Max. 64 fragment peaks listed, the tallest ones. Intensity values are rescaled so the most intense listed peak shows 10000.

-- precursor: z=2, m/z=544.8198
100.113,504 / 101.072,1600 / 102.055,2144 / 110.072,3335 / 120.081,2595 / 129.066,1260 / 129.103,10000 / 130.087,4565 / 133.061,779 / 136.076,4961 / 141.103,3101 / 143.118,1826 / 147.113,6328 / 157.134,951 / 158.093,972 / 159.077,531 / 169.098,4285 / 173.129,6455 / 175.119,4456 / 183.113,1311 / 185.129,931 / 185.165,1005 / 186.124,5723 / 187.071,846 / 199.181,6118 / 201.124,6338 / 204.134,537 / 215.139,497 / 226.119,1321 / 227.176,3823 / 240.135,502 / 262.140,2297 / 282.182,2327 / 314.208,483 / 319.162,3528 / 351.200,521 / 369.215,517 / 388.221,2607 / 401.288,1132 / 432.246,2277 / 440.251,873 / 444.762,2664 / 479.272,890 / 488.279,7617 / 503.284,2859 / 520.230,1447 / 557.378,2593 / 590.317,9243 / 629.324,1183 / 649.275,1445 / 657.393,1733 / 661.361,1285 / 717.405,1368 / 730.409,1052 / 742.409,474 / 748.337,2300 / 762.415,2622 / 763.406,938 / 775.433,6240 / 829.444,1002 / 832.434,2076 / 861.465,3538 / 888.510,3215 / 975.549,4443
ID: ISLK(+57.02)SALGDK
Confidence: 90%
Alternative assignments: none close
Molecular formula: C47H85N13O16
Theoretical neutral mass: 1087.6237 Da
Error: +1.2 ppm
Cleavages seen: 9 of 9
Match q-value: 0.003
Observed mass: 1087.625 Da
Ion assignments: y1-H2O at 129.103 | y1-NH3 at 130.087 | y1 at 147.113 | int(AL-CO) at 157.134 | int(SA) at 159.077 | a2 at 173.129 | b2-H2O at 183.113 | int(AL) at 185.129 | b2 at 201.124 | y2 at 262.140 | b3 at 314.208 | y3 at 319.162 | y7++ at 388.221 | y4 at 432.246 | y8++ at 444.762 | y9-H2O++ at 479.272 | y9++ at 488.279 | y5 at 503.284 | y6 at 590.317 | b6 at 657.393 | y7 at 775.433 | y8 at 888.510 | y9 at 975.549

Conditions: This sample is of Homo sapiens origin. enzyme=trypsin. The fragmentation method was HCD, and the measurements were made on Q Exactive HF.